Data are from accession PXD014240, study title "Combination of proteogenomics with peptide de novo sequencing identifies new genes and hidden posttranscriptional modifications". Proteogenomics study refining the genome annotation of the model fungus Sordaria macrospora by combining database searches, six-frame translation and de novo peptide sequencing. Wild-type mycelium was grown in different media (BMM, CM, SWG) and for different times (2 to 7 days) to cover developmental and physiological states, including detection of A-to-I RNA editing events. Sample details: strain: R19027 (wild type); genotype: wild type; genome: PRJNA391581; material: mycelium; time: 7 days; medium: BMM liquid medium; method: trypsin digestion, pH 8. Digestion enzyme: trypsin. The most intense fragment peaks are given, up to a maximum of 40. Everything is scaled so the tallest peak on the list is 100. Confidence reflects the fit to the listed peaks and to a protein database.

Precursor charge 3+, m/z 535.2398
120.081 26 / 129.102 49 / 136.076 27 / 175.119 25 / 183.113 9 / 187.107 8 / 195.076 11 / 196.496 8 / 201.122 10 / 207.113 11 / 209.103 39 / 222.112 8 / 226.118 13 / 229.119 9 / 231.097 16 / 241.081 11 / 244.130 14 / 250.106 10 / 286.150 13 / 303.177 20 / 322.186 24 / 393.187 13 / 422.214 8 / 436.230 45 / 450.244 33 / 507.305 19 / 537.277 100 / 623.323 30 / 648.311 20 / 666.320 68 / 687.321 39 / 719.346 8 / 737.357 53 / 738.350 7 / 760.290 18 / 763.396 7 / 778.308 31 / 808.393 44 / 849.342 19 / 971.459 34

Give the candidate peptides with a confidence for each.
EEMDKYAAESFQR (confident)

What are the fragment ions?
175.119 (y1 +R), 303.177 (y2 +Q), 450.244 (y3 +F), 537.277 (y4 +S), 666.320 (y5 +E), 737.357 (y6 +A), 808.393 (y7 +A), 971.459 (y8 +Y), 286.150 (y2-NH3), 648.311 (y5-H2O), 719.346 (y6-H2O), 241.081 (b2-H2O), 778.308 (b6-H2O), 849.342 (b7-H2O), 231.097 (a2), 244.130 (internal DK), 120.081 (immonium F), 136.076 (immonium Y)